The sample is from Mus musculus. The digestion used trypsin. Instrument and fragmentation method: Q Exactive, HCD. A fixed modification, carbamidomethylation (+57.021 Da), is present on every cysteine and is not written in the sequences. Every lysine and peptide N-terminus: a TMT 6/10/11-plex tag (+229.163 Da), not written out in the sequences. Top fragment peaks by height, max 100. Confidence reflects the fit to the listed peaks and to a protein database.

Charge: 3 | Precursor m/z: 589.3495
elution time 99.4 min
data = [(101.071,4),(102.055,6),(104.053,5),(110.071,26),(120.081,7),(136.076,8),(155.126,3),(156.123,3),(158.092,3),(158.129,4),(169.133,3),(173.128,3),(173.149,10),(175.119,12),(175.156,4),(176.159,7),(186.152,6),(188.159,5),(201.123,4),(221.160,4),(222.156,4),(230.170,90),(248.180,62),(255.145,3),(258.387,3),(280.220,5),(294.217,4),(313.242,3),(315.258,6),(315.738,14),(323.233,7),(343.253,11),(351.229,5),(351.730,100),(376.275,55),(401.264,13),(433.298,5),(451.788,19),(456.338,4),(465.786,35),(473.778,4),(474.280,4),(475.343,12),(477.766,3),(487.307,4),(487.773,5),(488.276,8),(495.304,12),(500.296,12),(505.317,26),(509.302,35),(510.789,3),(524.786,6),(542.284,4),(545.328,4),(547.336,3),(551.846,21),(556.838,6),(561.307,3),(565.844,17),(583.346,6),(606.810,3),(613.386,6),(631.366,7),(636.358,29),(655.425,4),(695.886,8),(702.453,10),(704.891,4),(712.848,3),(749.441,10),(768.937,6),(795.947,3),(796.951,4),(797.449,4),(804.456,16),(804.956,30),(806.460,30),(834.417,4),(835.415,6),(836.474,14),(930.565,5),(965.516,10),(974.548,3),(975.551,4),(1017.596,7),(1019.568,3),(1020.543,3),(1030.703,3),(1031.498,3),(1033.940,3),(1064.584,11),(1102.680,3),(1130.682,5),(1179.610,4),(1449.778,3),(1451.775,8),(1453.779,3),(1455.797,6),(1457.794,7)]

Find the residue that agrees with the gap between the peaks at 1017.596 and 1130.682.
The residue matching the gap of 113.086 is leucine or isoleucine (L/I), residue mass 113.084.

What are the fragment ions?
102.06 = E immonium | 104.05 = M immonium | 173.13 = internal SL-CO | 201.12 = internal SL | 230.17 = tag ion | 294.22 = b1^2+ | 351.73 = b2^2+ | 376.28 = y1 | 401.26 = b3^2+ | 465.79 = b4^2+ | 487.31 = y2-H2O | 500.30 = b5-H2O^2+ | 505.32 = y2 | 509.30 = b5^2+ | 556.84 = b6-H2O^2+ | 565.84 = b6^2+ | 583.35 = parent-H2O^3+ | 631.37 = b7^2+ | 636.36 = y3 | 695.89 = b8^2+ | 702.45 = b2 | 749.44 = y4 | 836.47 = y5 | 930.57 = b4 | 965.52 = y6 | 1017.60 = b5 | 1064.58 = y7 | 1102.68 = a6 | 1130.68 = b6 | 1179.61 = y8

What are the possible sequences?
  KDVESLMEK: 99%

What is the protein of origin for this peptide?
Coiled-coil domain-containing protein 91 (Ccdc91, Q9D8L5), residues 158 to 166.

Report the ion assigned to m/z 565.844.
The ion b6^2+ gives the peak at m/z 565.844; it corresponds to the first 6 residues (KDVESL), charge 2+.

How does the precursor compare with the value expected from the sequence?
The calculated m/z comes out at 589.3494, for an error of +0.1 ppm.